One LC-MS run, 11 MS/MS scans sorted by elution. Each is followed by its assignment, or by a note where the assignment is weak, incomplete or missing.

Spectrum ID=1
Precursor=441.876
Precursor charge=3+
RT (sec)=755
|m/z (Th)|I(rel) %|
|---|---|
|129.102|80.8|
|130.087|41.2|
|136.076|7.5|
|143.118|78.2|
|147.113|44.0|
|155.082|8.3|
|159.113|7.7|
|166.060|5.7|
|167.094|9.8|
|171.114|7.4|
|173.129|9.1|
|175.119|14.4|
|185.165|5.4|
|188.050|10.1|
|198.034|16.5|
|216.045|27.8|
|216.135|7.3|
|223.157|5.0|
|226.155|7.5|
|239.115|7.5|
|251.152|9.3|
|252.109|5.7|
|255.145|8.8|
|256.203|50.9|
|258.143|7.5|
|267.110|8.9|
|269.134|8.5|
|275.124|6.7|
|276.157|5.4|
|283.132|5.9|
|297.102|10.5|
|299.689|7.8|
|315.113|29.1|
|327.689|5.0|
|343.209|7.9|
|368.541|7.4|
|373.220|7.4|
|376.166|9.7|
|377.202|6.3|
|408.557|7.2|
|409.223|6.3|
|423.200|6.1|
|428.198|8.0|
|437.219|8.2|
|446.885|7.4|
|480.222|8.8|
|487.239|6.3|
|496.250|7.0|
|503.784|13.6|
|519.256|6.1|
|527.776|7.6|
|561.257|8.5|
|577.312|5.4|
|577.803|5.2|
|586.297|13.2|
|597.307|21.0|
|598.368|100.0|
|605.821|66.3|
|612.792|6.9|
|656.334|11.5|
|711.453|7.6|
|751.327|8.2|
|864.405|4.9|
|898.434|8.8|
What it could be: none found
Neutral mass: 1322.606 Da

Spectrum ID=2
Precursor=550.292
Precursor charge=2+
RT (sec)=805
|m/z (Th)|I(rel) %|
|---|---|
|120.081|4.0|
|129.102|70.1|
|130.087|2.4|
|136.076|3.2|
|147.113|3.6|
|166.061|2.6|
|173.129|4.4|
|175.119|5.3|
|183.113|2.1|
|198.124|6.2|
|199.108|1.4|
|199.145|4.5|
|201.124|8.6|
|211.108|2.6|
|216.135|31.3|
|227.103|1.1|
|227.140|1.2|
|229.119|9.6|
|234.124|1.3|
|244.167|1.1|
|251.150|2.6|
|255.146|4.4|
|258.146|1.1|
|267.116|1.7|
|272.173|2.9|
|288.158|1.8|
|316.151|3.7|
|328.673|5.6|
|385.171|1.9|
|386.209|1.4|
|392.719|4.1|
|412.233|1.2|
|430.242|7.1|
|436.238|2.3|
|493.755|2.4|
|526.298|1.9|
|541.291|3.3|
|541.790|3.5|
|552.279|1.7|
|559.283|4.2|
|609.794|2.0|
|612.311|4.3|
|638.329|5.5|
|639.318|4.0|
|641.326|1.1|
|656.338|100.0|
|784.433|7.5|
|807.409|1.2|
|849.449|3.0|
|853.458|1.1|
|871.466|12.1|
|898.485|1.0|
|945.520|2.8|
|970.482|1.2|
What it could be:
1. (+27.99)-SISKPEGTPR, probability 0.85
2. something else, probability 0.15
Molecular formula: C46H78N14O17
Monoisotopic mass: 1098.5669 Da
Intensity explained: 62%
Neutral mass: 1098.569 Da
Stretches of unproven order: S1-I2, G7-T8
Peak annotations: 656.338 [y6]; 216.135 [SK internal]; 871.466 [y8]; 229.119 [b2]; 201.124 [a2]; 784.433 [y7]; 430.242 [y4]; 198.124 [SK-H2O internal]; 328.673 [y6++]; 638.329 [y6-H2O]; 175.119 [y1]; 255.146 [y2-NH3]; 559.283 [y5]; 392.719 [y7++]; 316.151 [b3]; 272.173 [y2]; 211.108 [b2-H2O]; 436.238 [y8++]; 385.171 [PEGT internal]; 288.158 [a3]; 199.108 [TP internal]; 412.233 [y4-H2O]; 853.458 [y8-H2O]; 227.103 [PE internal]

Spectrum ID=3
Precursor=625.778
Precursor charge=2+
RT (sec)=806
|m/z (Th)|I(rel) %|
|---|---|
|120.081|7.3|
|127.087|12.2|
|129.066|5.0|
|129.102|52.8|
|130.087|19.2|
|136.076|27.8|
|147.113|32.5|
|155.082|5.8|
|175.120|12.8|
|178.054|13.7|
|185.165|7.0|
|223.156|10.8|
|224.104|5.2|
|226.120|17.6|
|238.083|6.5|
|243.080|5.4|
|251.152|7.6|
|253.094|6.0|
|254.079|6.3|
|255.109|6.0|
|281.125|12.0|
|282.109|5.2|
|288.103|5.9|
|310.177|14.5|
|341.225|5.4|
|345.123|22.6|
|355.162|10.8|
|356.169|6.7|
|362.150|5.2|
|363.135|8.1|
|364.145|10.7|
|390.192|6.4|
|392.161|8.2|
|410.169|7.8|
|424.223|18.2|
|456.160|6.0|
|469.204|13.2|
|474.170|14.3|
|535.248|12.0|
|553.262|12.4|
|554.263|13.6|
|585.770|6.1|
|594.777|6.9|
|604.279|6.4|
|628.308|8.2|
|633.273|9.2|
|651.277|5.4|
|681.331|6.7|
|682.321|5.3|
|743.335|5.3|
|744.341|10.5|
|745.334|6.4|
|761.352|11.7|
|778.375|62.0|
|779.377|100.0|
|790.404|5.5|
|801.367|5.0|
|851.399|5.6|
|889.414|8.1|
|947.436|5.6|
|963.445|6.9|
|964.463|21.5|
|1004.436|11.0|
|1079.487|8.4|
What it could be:
1. (+26.02)-M(+15.99)NGQPQENYK, probability 0.90
Monoisotopic mass: 1249.5397 Da
Intensity explained: 44%
Neutral mass: 1249.541 Da
Stretches of unproven order: M1-N2
Peak annotations: 778.375 [y6]; 129.102 [y1-H2O]; 147.113 [y1]; 136.076 [imm Y]; 345.123 [b3]; 130.087 [y1-NH3]; 424.223 [y3]; 310.177 [y2]; 469.204 [PQEN internal]; 553.262 [y4]; 535.248 [y4-H2O]; 281.125 [b3-CH4SO]; 761.352 [y6-NH3]; 355.162 [PQE internal]; 889.414 [y7-NH3]; 963.445 [y8]; 681.331 [y5]; 456.160 [b4-NH3]; 288.103 [b2]; 224.104 [b2-CH4SO]

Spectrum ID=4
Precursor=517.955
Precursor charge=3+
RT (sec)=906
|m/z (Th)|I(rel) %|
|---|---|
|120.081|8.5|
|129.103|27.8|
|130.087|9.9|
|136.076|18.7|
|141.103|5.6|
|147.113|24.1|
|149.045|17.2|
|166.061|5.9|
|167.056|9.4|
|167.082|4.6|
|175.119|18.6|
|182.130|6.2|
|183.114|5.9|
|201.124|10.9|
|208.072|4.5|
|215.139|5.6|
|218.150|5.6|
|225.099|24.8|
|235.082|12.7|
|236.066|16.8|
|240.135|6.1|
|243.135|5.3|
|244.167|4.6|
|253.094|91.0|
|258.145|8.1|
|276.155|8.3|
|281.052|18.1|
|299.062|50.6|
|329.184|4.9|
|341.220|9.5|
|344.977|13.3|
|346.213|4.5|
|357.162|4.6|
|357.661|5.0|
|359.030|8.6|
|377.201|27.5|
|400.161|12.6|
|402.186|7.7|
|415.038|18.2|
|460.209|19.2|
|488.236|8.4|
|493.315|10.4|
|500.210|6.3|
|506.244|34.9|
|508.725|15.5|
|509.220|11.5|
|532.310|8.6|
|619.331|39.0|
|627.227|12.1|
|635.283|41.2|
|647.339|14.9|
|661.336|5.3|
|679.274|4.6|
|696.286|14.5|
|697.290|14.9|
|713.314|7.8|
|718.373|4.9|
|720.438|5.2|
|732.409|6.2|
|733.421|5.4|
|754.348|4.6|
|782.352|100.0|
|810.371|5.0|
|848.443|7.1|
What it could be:
1. (+57.02)-KPPLLNNADSVQAK, probability 0.25
2. something else, probability 0.75
Neutral mass: 1550.843 Da
Peak annotations: 129.103 [y1-H2O]; 147.113 [y1]; 647.339 [y6]; 201.124 [y2-NH3]; 493.315 [b4]; 130.087 [y1-NH3]; 532.310 [y5]; 258.145 [y5-NH3++]; 218.150 [y2]; 720.438 [b6]; 718.373 [y7]; 329.184 [y3-NH3]; 346.213 [y3]

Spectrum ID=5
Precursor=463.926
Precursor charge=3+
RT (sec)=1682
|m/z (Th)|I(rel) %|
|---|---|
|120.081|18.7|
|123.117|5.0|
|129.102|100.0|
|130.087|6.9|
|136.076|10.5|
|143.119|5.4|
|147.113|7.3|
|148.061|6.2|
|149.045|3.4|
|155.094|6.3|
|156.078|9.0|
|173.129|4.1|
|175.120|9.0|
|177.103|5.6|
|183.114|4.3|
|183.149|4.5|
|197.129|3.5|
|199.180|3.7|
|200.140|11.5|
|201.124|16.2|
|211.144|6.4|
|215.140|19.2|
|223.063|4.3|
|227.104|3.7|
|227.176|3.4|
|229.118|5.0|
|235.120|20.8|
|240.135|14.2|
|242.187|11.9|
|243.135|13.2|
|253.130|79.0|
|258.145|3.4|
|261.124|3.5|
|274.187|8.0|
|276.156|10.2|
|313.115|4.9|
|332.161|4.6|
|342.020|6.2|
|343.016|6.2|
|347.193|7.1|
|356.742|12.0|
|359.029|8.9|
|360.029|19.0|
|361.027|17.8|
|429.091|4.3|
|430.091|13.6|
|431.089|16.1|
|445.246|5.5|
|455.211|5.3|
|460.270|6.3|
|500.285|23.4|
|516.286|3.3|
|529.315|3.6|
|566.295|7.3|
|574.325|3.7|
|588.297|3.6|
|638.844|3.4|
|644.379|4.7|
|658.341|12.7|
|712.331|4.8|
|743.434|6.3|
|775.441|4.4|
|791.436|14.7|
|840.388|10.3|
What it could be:
1. IEVEKP(+15.99)FAIAKE, probability 0.70
2. something else, probability 0.30
Neutral mass: 1388.756 Da
Peak annotations: 215.140 [a2]; 120.081 [imm F]; 791.436 [y7]; 243.135 [b2]; 276.156 [y2]; 347.193 [y3]; 148.061 [y1]; 574.325 [y10++]; 258.145 [y2-H2O]; 638.844 [y11++]

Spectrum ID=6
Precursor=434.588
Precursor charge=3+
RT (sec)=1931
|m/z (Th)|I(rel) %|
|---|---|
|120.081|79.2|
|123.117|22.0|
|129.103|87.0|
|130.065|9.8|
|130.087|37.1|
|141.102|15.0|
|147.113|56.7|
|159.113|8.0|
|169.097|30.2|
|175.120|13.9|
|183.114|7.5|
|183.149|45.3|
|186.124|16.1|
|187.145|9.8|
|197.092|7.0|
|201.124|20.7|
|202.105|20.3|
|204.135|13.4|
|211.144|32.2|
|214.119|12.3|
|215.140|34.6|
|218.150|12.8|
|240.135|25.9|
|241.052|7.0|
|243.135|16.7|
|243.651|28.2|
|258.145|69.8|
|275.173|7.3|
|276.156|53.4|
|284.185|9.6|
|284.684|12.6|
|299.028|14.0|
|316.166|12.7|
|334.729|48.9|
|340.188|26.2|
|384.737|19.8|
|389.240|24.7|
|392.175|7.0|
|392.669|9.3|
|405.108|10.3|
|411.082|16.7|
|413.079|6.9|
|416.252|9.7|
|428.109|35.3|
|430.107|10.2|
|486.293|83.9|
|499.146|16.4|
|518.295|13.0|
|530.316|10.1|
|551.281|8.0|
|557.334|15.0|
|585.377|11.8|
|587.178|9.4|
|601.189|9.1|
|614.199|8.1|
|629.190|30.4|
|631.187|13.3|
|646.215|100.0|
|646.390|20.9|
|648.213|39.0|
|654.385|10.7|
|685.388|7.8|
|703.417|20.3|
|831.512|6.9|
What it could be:
1. IEVEK(+57.02)PFAIAK, probability 0.65
2. something else, probability 0.35
Neutral mass: 1300.742 Da
Peak annotations: 129.103 [y1-H2O]; 120.081 [imm F]; 147.113 [y1]; 130.087 [y1-NH3]; 215.140 [a2]; 646.390 [y6]; 201.124 [y2-NH3]; 243.135 [b2]; 218.150 [y2]; 316.166 [PFA internal]; 530.316 [y9++]; 275.173 [y5++]; 831.512 [y7]

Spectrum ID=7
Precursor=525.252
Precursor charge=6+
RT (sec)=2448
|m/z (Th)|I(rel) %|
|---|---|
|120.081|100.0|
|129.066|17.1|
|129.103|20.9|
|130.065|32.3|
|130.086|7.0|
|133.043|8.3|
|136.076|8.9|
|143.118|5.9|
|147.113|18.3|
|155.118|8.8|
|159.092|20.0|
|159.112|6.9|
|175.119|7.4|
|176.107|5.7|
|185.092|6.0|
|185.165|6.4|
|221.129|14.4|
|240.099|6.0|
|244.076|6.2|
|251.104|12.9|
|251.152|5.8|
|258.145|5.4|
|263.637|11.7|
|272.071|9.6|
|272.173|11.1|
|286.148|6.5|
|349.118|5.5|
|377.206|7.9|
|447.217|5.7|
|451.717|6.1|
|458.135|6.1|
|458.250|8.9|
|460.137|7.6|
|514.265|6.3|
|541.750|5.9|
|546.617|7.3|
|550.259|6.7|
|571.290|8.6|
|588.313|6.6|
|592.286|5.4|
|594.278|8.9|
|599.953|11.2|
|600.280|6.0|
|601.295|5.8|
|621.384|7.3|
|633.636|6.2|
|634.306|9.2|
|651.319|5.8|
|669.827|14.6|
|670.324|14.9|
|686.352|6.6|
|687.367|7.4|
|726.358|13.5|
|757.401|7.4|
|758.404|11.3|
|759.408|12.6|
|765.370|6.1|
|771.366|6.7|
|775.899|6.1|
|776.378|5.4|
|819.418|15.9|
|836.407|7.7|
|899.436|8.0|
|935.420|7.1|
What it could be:
1. KEKWQQGN(+0.98)TFTC(+57.02)SVLHEGLHNHHTEK, probability 0.50
2. KEKWQ(+0.98)QGNTFTC(+57.02)SVLHEGLHNHHTEK, probability 0.15
3. KEKWQQ(+0.98)GNTFTC(+57.02)SVLHEGLHNHHTEK, probability 0.15
4. KEKWQQGNTFTC(+57.02)SVLHEGLHNHHTEK picked at isotope +1, probability 0.10
Neutral mass: 3145.468 Da
Peak annotations (first sequence): 120.081 [imm F]; 129.103 [y1-H2O]; 159.092 [imm W]; 147.113 [y1]; 819.418 [y14++]; 670.324 [y11++ isotope]; 669.827 [y11++]; 726.358 [y12++]; 599.953 [y15+++]; 634.306 [y5-NH3]; 133.043 [imm C(cam)]; 899.436 [y15++]; 377.206 [y3]; 546.617 [y14+++]; 130.086 [y1-NH3]; 514.265 [y4]; 633.636 [y16+++]; 775.899 [y13++]; 765.370 [y6]; 451.717 [y7++]; 601.295 [y10++]; 651.319 [y5]; 251.152 [LH internal]; 349.118 [TC(+57.02)S internal]; 592.286 [y10-H2O++]; 258.145 [b2]

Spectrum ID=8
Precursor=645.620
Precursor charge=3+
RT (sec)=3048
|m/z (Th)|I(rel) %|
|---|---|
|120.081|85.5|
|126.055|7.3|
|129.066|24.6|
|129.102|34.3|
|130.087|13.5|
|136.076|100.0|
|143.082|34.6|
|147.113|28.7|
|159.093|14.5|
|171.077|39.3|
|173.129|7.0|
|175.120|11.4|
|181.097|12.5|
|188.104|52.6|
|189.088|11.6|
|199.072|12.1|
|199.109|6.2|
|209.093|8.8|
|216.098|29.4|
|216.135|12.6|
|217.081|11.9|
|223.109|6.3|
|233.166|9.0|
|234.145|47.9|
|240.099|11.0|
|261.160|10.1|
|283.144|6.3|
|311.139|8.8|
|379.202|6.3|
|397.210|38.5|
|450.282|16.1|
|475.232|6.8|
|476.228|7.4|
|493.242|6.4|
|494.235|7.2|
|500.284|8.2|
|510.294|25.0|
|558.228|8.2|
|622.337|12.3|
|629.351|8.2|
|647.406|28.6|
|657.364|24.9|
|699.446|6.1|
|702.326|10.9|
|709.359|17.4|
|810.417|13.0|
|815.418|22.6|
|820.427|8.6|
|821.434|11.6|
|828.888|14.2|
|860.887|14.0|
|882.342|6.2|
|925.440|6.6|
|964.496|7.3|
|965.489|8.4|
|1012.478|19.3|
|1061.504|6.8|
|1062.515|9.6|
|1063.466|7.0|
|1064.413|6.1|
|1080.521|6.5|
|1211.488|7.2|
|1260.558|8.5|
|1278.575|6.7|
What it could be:
1. NTPPT(-18.01)M(+15.99)DTDGSYFLYSK, probability 0.35
2. NTPPTM(+15.99)DTD(-18.01)GSYFLYSK, probability 0.25
3. NTPPTM(+15.99)DTDGS(-18.01)YFLYSK, probability 0.10
4. NTPPTM(+15.99)DT(-18.01)DGSYFLYSK, probability 0.05
5. something else, probability 0.25
Neutral mass: 1933.838 Da
Peak annotations (first sequence): 136.076 [imm Y]; 120.081 [imm F]; 188.104 [a2]; 234.145 [y2]; 397.210 [y3]; 129.102 [y1-H2O]; 216.098 [b2]; 147.113 [y1]; 510.294 [y4]; 657.364 [y5]; 130.087 [y1-NH3]; 216.135 [y2-H2O]; 181.097 [PT(-18.01) internal]; 199.072 [b2-NH3]; 217.081 [DT internal]; 189.088 [DT-CO internal]; 261.160 [FL internal]; 233.166 [FL-CO internal]; 311.139 [YF internal]; 820.427 [y6]; 475.232 [b5-H2O]; 1061.504 [y9-H2O]; 493.242 [b5]; 379.202 [y3-H2O]; 283.144 [YF-CO internal]; 199.109 [y3++]

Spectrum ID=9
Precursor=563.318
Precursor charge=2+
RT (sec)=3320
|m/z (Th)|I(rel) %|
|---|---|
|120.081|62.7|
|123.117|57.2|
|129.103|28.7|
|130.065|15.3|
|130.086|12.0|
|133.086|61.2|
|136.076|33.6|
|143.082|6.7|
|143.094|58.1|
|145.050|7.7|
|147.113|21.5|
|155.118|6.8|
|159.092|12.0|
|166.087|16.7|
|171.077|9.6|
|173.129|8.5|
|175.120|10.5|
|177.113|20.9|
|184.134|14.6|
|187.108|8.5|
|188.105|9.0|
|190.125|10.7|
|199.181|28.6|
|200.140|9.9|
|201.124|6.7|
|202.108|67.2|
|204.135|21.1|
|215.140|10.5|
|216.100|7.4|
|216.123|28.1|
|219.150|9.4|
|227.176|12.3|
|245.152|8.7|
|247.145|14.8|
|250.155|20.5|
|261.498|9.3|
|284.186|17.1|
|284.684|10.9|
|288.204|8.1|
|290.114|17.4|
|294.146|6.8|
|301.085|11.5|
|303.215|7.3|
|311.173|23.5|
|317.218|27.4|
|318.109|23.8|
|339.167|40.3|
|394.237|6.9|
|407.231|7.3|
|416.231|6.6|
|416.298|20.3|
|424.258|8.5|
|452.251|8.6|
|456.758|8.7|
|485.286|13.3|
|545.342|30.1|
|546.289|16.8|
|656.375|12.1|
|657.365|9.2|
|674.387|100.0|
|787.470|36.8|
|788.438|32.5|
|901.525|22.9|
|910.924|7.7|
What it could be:
1. QN(-17.03)LIEELRK, probability 0.45
2. Q(-17.03)NLIEELRK, probability 0.25
3. something else, probability 0.30
Neutral mass: 1124.621 Da
Peak annotations (first sequence): 674.387 [y5]; 339.167 [b3]; 787.470 [y6]; 545.342 [y4]; 129.103 [y1-H2O]; 311.173 [a3]; 147.113 [y1]; 416.298 [y3]; 656.375 [y5-H2O]; 130.086 [y1-NH3]; 657.365 [y5-NH3]; 452.251 [b4]; 424.258 [a4]; 303.215 [y2]; 394.237 [y6++]

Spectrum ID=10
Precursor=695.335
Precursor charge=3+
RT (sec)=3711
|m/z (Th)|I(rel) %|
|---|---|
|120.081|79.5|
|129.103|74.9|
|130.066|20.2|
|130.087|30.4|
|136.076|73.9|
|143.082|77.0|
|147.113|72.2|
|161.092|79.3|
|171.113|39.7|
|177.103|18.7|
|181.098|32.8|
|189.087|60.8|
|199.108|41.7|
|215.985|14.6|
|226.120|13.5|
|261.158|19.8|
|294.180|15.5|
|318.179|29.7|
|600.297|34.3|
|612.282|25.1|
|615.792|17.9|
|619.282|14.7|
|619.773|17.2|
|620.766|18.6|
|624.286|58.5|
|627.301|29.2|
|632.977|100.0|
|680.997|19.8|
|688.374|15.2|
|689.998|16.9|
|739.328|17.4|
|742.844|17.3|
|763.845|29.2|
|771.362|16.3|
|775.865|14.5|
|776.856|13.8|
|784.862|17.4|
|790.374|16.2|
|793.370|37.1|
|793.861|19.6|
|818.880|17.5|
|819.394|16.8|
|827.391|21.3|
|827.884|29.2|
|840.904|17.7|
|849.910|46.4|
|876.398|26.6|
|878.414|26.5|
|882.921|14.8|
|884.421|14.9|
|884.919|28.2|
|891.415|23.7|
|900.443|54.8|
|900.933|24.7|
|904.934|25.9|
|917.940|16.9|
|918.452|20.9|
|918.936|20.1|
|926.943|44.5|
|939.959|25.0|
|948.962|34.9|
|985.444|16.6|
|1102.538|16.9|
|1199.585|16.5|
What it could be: unassigned
Neutral mass: 2082.983 Da

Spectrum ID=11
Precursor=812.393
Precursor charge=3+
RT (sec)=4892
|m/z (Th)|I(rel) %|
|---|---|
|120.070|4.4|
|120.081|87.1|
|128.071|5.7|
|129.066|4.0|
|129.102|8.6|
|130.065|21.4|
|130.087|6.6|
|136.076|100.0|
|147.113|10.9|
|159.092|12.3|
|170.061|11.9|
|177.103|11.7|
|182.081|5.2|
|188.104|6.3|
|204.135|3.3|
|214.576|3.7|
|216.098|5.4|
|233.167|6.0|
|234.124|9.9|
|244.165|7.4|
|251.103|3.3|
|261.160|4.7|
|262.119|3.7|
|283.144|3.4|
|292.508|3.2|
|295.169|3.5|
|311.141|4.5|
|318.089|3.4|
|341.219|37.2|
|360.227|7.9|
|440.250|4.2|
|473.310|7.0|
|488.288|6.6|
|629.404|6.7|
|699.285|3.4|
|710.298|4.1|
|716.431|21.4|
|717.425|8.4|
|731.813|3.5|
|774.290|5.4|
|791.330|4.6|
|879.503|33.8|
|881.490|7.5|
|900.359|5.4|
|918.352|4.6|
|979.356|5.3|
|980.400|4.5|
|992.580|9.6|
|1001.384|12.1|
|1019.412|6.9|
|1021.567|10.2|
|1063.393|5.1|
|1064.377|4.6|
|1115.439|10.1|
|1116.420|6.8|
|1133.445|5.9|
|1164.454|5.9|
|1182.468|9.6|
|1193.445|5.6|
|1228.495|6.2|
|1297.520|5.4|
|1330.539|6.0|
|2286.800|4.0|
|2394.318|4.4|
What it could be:
1. NTPPTM(+15.99)DTDGSYFLYSK(+27.99)LNVK, probability 0.30
2. NTP(+15.99)PTMDTDGSYFLYSK(+27.99)LNVK, probability 0.05
3. something else, probability 0.65
Neutral mass: 2434.157 Da
Peak annotations (first sequence): 136.076 [imm Y]; 120.081 [imm F]; 879.503 [y7]; 716.431 [y6]; 147.113 [y1]; 1115.439 [b11-H2O]; 992.580 [y8]; 129.102 [y1-H2O]; 360.227 [y3]; 473.310 [y4]; 1116.420 [b11-NH3]; 629.404 [y5]; 130.087 [y1-NH3]; 188.104 [a2]; 233.167 [FL-CO internal]; 1133.445 [b11]; 216.098 [b2]; 261.160 [FL internal]; 311.141 [YF internal]; 440.250 [y7++]; 283.144 [YF-CO internal]; 251.103 [SY internal]

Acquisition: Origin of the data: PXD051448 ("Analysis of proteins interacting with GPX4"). The sample under study is from Homo sapiens. Enzyme used for proteolysis: trypsin. The spectra come from LTQ Orbitrap, and fragmentation was by HCD.